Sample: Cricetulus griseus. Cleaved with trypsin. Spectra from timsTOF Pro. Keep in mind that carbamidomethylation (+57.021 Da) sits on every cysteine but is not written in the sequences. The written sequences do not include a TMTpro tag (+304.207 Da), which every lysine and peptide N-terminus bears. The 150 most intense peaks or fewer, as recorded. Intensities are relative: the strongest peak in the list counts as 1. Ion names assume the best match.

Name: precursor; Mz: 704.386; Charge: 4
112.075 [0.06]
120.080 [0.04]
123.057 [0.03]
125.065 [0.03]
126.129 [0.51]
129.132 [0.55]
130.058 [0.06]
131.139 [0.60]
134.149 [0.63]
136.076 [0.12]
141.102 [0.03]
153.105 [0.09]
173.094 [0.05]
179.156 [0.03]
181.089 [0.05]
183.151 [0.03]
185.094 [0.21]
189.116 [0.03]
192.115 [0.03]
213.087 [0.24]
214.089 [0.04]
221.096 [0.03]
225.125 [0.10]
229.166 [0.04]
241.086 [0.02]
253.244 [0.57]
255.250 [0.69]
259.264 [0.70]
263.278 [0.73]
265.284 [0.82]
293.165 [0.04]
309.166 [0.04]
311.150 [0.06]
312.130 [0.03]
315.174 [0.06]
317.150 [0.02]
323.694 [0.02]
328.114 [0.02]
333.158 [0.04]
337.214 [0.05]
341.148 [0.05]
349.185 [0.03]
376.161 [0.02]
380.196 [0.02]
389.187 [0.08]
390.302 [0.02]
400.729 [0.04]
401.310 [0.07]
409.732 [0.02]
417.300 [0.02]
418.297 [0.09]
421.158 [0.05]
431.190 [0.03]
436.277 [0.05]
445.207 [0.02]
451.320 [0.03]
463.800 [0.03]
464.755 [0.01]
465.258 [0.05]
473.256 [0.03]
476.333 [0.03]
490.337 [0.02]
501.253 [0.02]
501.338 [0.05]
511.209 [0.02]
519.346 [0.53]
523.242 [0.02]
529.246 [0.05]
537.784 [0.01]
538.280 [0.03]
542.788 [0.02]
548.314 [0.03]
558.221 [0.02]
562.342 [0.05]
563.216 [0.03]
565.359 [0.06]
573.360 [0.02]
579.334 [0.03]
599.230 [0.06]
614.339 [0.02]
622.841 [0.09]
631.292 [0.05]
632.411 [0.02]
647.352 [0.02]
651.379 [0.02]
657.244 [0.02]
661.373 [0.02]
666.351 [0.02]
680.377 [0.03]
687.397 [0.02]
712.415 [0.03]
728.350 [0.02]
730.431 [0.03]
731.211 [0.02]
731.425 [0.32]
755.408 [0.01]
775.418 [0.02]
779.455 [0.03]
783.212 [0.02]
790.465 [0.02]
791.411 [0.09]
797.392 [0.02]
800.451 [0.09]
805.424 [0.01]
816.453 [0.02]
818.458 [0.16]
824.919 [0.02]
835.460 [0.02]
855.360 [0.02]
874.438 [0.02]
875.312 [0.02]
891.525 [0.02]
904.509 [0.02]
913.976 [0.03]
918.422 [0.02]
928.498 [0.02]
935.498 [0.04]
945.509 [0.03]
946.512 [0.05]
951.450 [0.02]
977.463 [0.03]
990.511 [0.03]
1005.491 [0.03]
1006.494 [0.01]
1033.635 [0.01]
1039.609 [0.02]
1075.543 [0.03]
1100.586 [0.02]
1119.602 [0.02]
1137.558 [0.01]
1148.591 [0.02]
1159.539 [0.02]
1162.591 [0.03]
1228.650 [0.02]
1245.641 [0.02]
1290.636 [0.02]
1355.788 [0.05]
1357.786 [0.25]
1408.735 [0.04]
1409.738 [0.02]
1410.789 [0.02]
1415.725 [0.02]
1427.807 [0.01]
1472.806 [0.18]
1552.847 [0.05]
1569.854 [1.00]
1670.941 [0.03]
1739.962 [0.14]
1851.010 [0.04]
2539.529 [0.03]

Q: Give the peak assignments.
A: {"126.129": "tag reporter", "129.132": "tag reporter", "131.139": "tag reporter", "134.149": "tag reporter", "390.302": "a1", "418.297": "b1", "451.320": "y1", "501.338": "b2-H2O", "519.346": "b2", "565.359": "y2", "614.339": "y8-NH3^2", "622.841": "y8^2", "666.351": "y15^3", "680.377": "y3", "731.425": "b4", "779.455": "y4", "790.465": "a5", "800.451": "b5-H2O", "818.458": "b5", "928.498": "b6-H2O", "946.512": "b6", "990.511": "y15-NH3^2", "1075.543": "b7", "1148.591": "y18^2", "1228.650": "b9-NH3", "1357.786": "y9", "1472.806": "y10", "1569.854": "y11", "1739.962": "y13", "1851.010": "y14-H2O"}

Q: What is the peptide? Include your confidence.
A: ITPDSQEAVPDLPRPDVDNK
How sure: 99%

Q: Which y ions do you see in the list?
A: y1, y2, y3, y4, y8, y9, y10, y11, y13, y15 and y18.

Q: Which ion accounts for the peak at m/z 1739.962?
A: mz=1739.962; ion=y13; description=the last 13 residues (AVPDLPRPDVDNK), charge 1+

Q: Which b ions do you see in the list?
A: b1, b2, b4, b5, b6 and b7.